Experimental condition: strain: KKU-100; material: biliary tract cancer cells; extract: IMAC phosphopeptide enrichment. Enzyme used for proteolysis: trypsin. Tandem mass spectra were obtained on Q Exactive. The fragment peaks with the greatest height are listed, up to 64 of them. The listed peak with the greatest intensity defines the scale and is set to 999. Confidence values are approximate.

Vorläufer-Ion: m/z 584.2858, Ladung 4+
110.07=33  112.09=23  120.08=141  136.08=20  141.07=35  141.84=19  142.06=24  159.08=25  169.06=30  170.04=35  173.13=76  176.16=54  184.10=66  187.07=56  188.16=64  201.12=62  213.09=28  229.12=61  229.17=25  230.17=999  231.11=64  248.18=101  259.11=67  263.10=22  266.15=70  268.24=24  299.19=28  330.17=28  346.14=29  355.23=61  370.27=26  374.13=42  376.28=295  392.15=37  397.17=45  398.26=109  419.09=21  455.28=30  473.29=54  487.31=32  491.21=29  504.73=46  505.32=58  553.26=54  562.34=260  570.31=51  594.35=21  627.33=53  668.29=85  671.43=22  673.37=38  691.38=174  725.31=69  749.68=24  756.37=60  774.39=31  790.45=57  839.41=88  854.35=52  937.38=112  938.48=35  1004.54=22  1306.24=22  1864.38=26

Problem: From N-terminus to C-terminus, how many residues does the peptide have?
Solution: Its length is 17 residues.

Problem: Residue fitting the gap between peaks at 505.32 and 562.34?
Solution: The spacing of 57.02 matches glycine (G), whose residue mass is 57.02.

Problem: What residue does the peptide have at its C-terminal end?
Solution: Lysine, K.

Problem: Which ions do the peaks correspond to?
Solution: 120.08: immonium F | 230.17: cleaved tag | 330.17: ETV internal | 374.13: EFD-H2O internal | 376.28: y1 | 392.15: EFD internal | 397.17: b1 | 398.26: b2-H3PO4 | 455.28: b3-H3PO4 | 487.31: y2-H2O | 491.21: VEFD internal | 505.32: y2 | 553.26: b3 | 562.34: y3 | 570.31: b4-H3PO4 | 627.33: b5-H3PO4 | 668.29: b4 | 673.37: y4-H2O | 691.38: y4 | 725.31: b5 | 756.37: b6-H3PO4 | 790.45: y5 | 854.35: b6 | 937.38: b7-H2O | 1004.54: y7

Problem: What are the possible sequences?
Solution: [+229.1629]-S[+79.9663]VGDGETVEFDVVEGEK[+229.1629]
Probability correct: 99%